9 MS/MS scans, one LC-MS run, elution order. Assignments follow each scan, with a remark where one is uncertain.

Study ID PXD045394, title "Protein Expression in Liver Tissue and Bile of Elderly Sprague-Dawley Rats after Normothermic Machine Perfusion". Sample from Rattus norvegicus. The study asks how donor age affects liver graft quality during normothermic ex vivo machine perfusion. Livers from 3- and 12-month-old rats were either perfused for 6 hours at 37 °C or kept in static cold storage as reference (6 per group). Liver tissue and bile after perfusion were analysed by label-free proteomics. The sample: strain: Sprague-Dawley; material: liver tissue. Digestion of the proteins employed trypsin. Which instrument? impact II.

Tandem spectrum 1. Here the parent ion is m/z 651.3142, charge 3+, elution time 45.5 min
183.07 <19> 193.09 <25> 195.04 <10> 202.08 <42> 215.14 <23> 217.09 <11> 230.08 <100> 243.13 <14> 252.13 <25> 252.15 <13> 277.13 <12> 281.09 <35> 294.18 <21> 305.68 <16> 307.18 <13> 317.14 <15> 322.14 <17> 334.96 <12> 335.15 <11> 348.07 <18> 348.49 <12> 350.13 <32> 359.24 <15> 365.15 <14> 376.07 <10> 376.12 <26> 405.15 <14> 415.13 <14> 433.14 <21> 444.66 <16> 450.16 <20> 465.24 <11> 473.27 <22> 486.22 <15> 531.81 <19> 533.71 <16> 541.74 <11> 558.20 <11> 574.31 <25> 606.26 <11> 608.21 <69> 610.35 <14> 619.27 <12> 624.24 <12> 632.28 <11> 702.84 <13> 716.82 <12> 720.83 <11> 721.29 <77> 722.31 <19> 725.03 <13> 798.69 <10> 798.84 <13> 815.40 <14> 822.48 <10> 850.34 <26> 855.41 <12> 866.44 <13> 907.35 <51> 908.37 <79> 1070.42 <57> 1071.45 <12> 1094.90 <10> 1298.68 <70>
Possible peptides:
#1 IEPDSESQDEVIHNIAR: high
Source protein: BH3-interacting domain death agonist (Bid, Q9JLT6)
Interpreted peaks: 359.24 (y3+), 610.35 (y5+), 305.68 (y5++), 822.48 (y7+), 855.41 (y15++), 243.13 (b2+), 215.14 (a2+)

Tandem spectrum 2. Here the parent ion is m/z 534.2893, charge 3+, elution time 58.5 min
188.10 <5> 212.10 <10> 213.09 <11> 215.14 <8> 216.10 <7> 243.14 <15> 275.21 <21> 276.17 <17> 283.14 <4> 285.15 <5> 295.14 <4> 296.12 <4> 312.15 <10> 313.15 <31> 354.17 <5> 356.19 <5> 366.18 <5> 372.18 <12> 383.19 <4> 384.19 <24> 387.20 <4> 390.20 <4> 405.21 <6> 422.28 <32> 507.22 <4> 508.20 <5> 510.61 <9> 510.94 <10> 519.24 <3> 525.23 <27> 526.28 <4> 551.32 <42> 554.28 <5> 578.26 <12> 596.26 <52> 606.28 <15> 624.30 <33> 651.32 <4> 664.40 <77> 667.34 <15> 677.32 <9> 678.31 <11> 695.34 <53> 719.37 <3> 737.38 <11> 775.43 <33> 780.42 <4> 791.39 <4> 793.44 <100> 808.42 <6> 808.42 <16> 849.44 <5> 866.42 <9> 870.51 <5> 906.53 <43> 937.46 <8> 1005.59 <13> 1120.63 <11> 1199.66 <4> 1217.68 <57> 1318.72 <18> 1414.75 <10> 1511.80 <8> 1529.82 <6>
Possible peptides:
#1 APNTPDVLEIEFKK: very high
Source protein: Argininosuccinate synthase (Ass1, P09034)
Interpreted peaks: 275.21 (y2+), 422.28 (y3+), 551.32 (y4+), 664.40 (y5+), 793.44 (y6+), 906.53 (y7+), 1005.59 (y8+), 1120.63 (y9+), 1217.68 (y10+), 1318.72 (y11+), 1529.82 (y13+), 510.61 (y13+++), 283.14 (b3+), 384.19 (b4+), 596.26 (b6+), 695.34 (b7+), 808.42 (b8+), 937.46 (b9+), 775.43 (y6-H2O+), 1199.66 (y10-H2O+), 1414.75 (y12-H2O+), 1511.80 (y13-H2O+), 366.18 (b4-H2O+), 578.26 (b6-H2O+), 677.32 (b7-H2O+), 678.31 (b7-NH3+), 791.39 (b8-NH3+), 719.37 (b13-NH3++), 356.19 (a4+), 667.34 (a7+), 780.42 (a8+), 188.10 (int NT-CO), 212.10 (int PN), 213.09 (int PD), 215.14 (int LE-CO), 216.10 (int NT), 243.14 (int LE), 276.17 (int FK), 295.14 (int PNT-H2O), 312.15 (int PDV), 313.15 (int PNT), 354.17 (int EIE-H2O), 372.18 (int EIE), 387.20 (int EFK-H2O), 390.20 (int IEF), 405.21 (int EFK), 519.24 (int EIEF), 525.23 (int PNTPD), 554.28 (int PDVLE), 624.30 (int PNTPDV), 510.94 (y13+++ isotope)

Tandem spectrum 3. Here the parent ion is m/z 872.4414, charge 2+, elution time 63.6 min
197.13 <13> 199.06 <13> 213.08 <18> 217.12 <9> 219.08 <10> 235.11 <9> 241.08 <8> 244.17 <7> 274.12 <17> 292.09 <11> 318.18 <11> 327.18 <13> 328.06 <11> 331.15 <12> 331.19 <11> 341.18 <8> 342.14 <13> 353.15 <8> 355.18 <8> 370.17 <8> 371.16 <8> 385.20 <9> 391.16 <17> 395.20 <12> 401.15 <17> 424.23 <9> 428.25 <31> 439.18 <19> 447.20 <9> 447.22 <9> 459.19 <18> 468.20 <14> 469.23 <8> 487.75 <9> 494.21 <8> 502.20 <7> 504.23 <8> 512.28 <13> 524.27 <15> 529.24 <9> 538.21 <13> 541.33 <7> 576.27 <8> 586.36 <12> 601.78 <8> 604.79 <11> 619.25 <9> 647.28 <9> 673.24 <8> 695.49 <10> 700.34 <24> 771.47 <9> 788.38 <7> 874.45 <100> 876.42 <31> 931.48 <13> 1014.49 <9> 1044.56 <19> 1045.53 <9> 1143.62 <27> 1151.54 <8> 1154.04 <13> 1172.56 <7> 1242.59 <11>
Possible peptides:
#1 MGPDTVVITSSDLPSPK: very high
Interpreted peaks: 331.19 (y3+), 428.25 (y4+), 541.33 (y5+), 931.48 (y9+), 1044.56 (y10+), 1143.62 (y11+), 401.15 (b4+), 502.20 (b5+), 700.34 (b7+)

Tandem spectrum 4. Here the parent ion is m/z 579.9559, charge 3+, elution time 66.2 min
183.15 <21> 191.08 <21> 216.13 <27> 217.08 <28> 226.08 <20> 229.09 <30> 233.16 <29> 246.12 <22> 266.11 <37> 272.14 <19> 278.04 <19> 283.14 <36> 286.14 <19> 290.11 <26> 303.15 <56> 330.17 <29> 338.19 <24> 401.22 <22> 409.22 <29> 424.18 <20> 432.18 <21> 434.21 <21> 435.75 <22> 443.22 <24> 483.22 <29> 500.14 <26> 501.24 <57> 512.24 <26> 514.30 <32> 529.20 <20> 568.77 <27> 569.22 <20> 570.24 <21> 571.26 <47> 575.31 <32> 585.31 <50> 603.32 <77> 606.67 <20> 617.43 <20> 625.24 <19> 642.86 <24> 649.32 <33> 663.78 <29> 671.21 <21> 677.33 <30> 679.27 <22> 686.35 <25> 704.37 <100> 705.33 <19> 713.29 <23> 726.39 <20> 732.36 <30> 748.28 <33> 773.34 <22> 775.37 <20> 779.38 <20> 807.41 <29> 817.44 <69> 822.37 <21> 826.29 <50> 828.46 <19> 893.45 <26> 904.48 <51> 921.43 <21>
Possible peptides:
#1 SHIYFWSLEGGNLSK: high
Source protein: Echinoderm microtubule-associated protein-like 2 (Eml2, Q6P6T4)
Interpreted peaks: 575.31 (y6+), 704.37 (y7+), 817.44 (y8+), 409.22 (y8++), 904.48 (y9+), 501.24 (b4+), 921.43 (b7+), 686.35 (y7-H2O+)

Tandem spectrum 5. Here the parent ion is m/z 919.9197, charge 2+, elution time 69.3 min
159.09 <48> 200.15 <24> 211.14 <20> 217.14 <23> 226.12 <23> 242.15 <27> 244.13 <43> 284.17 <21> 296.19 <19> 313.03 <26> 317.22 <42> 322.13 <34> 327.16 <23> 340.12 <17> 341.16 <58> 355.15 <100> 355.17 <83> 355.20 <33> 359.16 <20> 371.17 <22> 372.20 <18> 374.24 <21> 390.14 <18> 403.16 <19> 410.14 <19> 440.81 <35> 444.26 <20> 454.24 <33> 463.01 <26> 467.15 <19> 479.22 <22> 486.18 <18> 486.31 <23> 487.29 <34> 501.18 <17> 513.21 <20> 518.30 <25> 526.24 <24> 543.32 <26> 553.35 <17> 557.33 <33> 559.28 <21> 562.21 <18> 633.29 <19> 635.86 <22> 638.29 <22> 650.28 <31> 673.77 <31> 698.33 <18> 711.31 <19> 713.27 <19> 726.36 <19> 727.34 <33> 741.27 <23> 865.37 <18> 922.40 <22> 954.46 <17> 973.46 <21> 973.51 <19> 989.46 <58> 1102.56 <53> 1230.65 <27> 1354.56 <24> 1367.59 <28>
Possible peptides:
#1 ATWLLSMNGSQDADAMK: high
Source protein: 60 kDa lysophospholipase (Aspg, O88202)
Interpreted peaks: 650.28 (y6+), 865.37 (y8+), 922.40 (y9+), 1367.59 (y13+), 359.16 (b3+), 341.16 (b3-H2O+), 454.24 (b4-H2O+), 159.09 (immonium W)

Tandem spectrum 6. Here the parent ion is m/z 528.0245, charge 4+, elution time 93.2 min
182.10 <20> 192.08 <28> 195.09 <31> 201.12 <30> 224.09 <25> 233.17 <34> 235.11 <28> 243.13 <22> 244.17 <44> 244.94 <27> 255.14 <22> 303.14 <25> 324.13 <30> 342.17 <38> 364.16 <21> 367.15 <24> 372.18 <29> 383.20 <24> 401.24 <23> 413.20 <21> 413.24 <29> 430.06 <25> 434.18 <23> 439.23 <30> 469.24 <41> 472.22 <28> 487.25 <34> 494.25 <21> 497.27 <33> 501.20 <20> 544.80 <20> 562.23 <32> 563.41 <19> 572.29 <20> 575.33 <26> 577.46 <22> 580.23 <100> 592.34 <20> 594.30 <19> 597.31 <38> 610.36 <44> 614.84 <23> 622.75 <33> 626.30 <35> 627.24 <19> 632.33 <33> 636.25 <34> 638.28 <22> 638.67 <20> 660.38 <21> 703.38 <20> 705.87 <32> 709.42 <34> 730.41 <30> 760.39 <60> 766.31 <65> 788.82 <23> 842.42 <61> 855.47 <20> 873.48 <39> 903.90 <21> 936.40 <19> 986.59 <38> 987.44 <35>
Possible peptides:
#1 HPESEWPFLIITDHFLK: high
Source protein: Ataxin-10 (Atxn10, Q9ER24)
Interpreted peaks: 760.39 (y6+), 873.48 (y7+), 364.16 (b3+), 580.23 (b5+), 766.31 (b6+), 372.18 (y6-NH3++), 855.47 (y7-H2O+), 614.84 (y10-H2O++), 562.23 (b5-H2O+)

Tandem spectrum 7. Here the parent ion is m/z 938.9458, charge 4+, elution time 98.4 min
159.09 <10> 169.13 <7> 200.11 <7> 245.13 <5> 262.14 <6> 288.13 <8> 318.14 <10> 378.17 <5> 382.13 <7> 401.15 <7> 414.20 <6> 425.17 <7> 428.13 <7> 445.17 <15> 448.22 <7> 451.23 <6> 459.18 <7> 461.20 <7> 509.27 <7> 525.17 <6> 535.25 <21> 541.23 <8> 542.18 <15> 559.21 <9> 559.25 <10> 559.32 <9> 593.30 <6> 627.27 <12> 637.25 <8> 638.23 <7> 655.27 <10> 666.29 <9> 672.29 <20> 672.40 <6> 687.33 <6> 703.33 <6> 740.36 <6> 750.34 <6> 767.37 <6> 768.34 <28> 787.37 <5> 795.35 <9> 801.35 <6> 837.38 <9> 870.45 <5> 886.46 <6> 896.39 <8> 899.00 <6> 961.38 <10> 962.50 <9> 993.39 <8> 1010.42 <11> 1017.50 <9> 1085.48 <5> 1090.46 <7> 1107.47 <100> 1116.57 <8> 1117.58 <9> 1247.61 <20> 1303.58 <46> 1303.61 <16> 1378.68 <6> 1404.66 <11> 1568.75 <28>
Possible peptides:
#1 NSNENLLPGYLKPETMVMMWTPVPNTEMSWDK: high
Source protein: Serine beta-lactamase-like protein LACTB, mitochondrial (Lactb, D3ZFJ6)
Interpreted peaks: 262.14 (y2+), 448.22 (y3+), 535.25 (y4+), 666.29 (y5+), 795.35 (y6+), 896.39 (y7+), 1010.42 (y8+), 1107.47 (y9+), 1303.61 (y11+), 1404.66 (y12+), 445.17 (b4+), 559.21 (b5+), 672.29 (b6+), 993.39 (y8-NH3+), 1090.46 (y9-NH3+), 787.37 (y13-NH3++), 428.13 (b4-NH3+), 542.18 (b5-NH3+), 655.27 (b6-NH3+), 767.37 (b7-H2O+), 768.34 (b7-NH3+), 1085.48 (b10-NH3+), 288.13 (a3+), 509.27 (int PVPNT), 159.09 (immonium W)

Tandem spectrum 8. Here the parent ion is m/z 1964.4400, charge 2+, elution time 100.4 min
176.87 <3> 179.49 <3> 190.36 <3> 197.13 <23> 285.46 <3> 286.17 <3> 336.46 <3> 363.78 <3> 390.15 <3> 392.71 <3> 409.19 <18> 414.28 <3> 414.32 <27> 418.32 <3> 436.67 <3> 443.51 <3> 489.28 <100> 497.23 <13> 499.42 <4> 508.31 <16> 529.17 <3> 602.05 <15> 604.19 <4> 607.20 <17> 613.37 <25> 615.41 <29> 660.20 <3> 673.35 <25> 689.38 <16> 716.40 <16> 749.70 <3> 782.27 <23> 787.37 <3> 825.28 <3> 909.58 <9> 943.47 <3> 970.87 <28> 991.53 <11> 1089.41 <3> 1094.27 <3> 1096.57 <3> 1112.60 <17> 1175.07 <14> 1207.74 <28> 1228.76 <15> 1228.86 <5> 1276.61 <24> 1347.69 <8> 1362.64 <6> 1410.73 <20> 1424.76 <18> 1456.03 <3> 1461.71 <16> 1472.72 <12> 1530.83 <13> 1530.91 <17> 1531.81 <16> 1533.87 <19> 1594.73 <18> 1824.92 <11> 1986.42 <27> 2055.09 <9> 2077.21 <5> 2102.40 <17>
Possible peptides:
#1 ESPLSLYNEELVSMNVQGDYEPIDATGFININSLR: low
#2 VPAM(ox)HEDLFRPSGNGEQDKASFLNAVRSFGEHNVR: very low
Interpreted peaks (first sequence): 489.28 (y4+), 716.40 (y6+), 1530.83 (y14+), 1461.71 (b13+)

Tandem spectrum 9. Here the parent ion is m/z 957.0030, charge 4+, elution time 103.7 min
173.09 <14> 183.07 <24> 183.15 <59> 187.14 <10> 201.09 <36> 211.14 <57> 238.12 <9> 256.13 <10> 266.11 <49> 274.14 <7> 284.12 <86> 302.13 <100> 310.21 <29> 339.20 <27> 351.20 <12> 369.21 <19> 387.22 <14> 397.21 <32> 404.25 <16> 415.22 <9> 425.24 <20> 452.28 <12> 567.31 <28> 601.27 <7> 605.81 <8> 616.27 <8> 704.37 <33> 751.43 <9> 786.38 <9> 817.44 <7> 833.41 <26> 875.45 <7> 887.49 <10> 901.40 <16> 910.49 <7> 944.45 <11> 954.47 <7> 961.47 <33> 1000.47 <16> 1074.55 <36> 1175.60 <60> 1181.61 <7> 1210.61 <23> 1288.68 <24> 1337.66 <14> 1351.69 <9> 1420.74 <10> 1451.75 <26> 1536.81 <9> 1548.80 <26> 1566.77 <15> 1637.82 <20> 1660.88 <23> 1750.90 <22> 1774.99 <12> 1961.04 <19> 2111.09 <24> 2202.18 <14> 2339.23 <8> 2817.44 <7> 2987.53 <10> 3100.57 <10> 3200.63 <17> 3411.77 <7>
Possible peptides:
#1 EATIPIVNGLSDLYHPIQILADYLTLQEHYGSLK: very high
Source protein: Ornithine transcarbamylase, mitochondrial (Otc, P00481)
Interpreted peaks: 404.25 (y4+), 567.31 (y5+), 704.37 (y6+), 833.41 (y7+), 961.47 (y8+), 1074.55 (y9+), 1175.60 (y10+), 1288.68 (y11+), 1451.75 (y12+), 1566.77 (y13+), 1637.82 (y14+), 1750.90 (y15+), 2202.18 (y19+), 2339.23 (y20+), 2817.44 (y24+), 2987.53 (y26+), 3200.63 (y28+), 201.09 (b2+), 302.13 (b3+), 415.22 (b4+), 1210.61 (b12+), 387.22 (y4-NH3+), 944.45 (y8-NH3+), 183.07 (b2-H2O+), 284.12 (b3-H2O+), 397.21 (b4-H2O+), 173.09 (a2+), 274.14 (a3+), 183.15 (int IP-CO), 211.14 (int IP), 310.21 (int PIV), 339.20 (int PIQ), 452.28 (int PIQI)